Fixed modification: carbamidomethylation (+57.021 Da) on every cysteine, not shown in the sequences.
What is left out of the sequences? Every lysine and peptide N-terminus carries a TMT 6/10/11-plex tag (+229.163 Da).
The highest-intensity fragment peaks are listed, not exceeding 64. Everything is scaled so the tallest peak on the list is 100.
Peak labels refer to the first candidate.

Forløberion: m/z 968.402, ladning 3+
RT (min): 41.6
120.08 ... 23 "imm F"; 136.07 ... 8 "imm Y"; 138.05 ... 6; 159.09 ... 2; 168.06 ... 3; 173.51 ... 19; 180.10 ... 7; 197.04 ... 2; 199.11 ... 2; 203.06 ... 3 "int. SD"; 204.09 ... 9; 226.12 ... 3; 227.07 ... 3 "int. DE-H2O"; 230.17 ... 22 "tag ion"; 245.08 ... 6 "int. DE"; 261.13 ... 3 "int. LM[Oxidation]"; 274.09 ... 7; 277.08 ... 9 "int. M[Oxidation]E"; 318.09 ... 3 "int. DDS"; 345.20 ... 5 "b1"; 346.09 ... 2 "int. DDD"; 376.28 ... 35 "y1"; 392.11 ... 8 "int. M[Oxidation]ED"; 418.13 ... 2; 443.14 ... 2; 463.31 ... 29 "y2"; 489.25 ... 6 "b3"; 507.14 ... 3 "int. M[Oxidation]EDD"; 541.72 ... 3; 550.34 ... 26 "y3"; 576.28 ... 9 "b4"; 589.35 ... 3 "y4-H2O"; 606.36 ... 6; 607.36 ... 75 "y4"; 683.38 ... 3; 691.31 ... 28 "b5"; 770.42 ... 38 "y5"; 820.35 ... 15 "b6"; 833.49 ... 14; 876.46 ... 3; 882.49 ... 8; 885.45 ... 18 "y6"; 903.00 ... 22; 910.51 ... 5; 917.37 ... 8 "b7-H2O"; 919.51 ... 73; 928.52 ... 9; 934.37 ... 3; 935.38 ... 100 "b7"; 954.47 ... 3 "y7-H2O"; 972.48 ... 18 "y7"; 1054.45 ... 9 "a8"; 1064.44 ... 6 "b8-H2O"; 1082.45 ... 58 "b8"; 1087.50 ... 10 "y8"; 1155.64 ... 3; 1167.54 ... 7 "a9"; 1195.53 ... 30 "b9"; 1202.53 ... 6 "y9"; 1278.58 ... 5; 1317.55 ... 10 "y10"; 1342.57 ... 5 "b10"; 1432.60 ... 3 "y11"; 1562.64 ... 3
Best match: DSGSDEDFLM[Oxidation]EDDDDSDYGSSK
Probability: 99%
Share of listed intensity explained: 74%
Source protein: Nuclear ubiquitous casein and cyclin-dependent kinase substrate 1 (NUCKS1, Q9H1E3)
Species: Homo sapiens
Stretches of unproven order: S2-G3

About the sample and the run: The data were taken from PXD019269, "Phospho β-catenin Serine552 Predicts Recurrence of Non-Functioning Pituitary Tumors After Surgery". Sampled organism(s): Homo sapiens. Recorded for this sample: material: pituitary tumour tissue; clinical group: non-functioning pituitary tumour; extract: TiO2 phosphopeptide enrichment; tmt channels: non-invasive/non-recurrent (126), invasive (127, 129), recurrent (130); fraction: bRPLC fraction 11. Cleavage enzyme: trypsin. Instrument = LTQ Orbitrap; fragmentation = HCD.